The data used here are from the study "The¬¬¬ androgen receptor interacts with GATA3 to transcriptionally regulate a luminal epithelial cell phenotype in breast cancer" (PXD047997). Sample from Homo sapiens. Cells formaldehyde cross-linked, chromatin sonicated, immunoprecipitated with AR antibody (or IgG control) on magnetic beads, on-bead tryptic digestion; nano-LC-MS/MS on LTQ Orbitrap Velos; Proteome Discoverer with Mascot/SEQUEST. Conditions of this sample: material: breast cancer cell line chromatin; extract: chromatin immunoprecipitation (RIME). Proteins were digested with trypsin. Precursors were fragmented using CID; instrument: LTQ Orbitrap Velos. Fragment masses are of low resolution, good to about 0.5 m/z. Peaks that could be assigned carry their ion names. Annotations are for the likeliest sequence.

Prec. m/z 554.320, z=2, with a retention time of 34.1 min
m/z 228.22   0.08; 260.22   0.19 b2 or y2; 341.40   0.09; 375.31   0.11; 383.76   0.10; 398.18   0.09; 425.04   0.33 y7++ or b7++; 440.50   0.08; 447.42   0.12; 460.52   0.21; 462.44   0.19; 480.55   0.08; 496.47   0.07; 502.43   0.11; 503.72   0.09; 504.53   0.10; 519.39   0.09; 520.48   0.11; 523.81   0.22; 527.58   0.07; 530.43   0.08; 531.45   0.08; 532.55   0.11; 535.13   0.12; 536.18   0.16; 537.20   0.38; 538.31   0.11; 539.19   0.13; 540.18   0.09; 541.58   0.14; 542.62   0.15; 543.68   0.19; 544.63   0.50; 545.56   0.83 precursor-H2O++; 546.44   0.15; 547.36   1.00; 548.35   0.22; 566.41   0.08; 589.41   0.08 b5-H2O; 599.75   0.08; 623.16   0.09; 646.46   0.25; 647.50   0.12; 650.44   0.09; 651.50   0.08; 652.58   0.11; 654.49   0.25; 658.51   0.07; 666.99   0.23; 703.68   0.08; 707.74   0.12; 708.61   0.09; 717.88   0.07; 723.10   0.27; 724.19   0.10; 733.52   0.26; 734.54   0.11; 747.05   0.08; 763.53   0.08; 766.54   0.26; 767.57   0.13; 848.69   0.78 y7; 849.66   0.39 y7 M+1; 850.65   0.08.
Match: MQPLHIQIK [possible]